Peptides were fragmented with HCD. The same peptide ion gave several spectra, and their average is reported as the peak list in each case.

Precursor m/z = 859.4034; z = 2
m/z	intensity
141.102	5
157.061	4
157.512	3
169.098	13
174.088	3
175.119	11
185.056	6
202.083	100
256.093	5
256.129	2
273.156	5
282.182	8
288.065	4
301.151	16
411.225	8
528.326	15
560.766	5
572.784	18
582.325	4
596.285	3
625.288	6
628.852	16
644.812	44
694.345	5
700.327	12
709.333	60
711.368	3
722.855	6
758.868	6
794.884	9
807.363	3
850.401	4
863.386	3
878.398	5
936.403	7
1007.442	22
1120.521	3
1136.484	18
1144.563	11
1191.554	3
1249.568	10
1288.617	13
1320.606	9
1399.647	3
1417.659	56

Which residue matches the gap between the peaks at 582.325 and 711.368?
The separation is 129.043, consistent with glutamate (E) at residue mass 129.043.

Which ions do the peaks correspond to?
175.119,y1 +R
528.326,y4 +PQK
936.403,y5 +C[Glutathione]
1007.442,y6 +A
1136.484,y7 +E
1249.568,y8 +L
625.288,y8^2
1320.606,y9 +A
1417.659,y10 +P
709.333,y10^2
758.868,y11^2 +V
202.083,b2 +SN
301.151,b3 +V
582.325,b6 +PAL
711.368,b7 +E
1399.647,y10-18
700.327,y10-18^2
185.056,b2-17
694.345,b7-17
174.088,a2
273.156,a3
850.401,p-18^2
141.102,internal PA-28
169.098,internal PA
282.182,internal PAL
411.225,internal PALE

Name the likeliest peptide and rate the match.
SNVPALEAC[Glutathione]PQKR, probability 0.99

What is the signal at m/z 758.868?
m/z: 758.868 | Ion: y11^2 | Description: the last 11 residues (VPALEACPQKR), charge 2+

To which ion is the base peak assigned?
m/z 202.083 is due to b2, that is, the first 2 residues (SN), charge 1+.

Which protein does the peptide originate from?
Small ribosomal subunit protein uS12 (rpsL, P0A7S3), residues 19 to 31.